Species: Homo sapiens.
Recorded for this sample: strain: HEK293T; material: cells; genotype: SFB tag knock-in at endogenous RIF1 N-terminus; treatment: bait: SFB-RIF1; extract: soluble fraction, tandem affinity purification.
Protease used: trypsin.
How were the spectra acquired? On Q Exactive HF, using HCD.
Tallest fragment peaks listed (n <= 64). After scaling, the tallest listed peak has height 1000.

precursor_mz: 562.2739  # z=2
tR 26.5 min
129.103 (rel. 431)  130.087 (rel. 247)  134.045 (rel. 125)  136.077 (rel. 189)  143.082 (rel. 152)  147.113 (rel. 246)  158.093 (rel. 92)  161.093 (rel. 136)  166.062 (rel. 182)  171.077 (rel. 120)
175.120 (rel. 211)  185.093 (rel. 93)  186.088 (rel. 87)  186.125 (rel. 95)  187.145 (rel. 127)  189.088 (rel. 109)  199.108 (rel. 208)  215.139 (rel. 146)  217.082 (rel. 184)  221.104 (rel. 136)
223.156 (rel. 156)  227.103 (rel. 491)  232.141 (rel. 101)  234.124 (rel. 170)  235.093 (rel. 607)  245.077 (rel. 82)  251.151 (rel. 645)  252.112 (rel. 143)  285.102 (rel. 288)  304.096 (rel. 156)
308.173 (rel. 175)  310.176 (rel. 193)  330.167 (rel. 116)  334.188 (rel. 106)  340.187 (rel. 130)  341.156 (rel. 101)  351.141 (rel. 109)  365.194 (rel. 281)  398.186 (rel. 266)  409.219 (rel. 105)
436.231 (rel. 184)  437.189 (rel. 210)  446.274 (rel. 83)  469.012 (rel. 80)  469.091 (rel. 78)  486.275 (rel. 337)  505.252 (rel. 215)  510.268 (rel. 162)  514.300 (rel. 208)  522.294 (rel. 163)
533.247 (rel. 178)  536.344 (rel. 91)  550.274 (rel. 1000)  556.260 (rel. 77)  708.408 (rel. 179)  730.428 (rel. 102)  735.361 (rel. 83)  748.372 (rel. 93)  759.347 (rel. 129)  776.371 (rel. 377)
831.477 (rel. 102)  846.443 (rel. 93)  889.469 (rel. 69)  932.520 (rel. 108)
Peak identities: y1 +D = 134.045, y2 +T = 235.093, y7 = 759.347, b2 +IH = 251.151, b3 +N = 365.194, b4 +A = 436.231, b5 +N = 550.274, b7 +PE = 776.371, y2-18 = 217.082, y3-18 = 330.167, y5-18 = 556.260, b5-17 = 533.247, a2 = 223.156, a7 = 748.372, PEL internal = 340.187, HNAN internal = 437.189
Putative IDs:
1) IHNANPELTD | almost certain, 99%
Mods: none | Bond coverage: 7 of 9 | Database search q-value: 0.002 | Precursor neutral mass: 1122.533 Da | Cleavage: one end was not made by the enzyme | Stretches of unproven order: I1-H2, P6-E7